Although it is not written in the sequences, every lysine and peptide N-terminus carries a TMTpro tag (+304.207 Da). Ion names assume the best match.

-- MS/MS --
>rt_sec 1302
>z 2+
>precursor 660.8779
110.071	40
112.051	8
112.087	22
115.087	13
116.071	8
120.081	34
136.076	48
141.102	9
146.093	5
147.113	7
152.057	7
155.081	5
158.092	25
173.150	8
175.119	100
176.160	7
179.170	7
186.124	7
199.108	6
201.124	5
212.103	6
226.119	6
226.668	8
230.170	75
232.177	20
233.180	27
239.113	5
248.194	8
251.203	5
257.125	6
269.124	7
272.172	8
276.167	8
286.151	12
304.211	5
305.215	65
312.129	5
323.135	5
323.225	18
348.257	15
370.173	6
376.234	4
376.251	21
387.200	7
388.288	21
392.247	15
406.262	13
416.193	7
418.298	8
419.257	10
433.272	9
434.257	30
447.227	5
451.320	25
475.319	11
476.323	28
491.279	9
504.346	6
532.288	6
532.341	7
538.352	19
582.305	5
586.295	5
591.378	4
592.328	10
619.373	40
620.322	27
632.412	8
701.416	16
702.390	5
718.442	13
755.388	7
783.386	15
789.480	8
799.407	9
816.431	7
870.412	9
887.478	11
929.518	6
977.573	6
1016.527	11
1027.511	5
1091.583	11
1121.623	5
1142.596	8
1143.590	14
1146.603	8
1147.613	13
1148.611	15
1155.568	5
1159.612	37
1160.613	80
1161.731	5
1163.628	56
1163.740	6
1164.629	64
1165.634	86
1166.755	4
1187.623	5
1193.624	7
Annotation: 112.087 imm. R-NH3, 158.092 y1-NH3, 175.119 y1, 276.167 y2, 305.215 tag ion, 387.200 y3-NH3, 392.247 b1, 532.288 y4, 586.295 y5-NH3, 591.378 a3, 619.373 b3, 701.416 b4-NH3, 702.390 y6, 718.442 b4, 789.480 b5, 799.407 y7-NH3, 816.431 y7, 929.518 y8
First choice: SLNVAQQTR (99%)
Modifications: only the fixed ones
Molecular formula: C49[13C]7H98N16[15N]2O18
Calculated monoisotopic mass: 1319.7482 Da
Error: -5.3 ppm
Bond coverage: 7 of 8
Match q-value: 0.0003
Protein: Myotubularin-related protein 9 (MTMR9, Q96QG7)
Residues: 238-246
Species: Homo sapiens
Precursor neutral mass: 1319.741 Da

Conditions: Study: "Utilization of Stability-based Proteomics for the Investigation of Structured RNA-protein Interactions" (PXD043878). Biological source: Homo sapiens. Digested with trypsin. Fragment spectra were generated by HCD and measured on Orbitrap Exploris 480.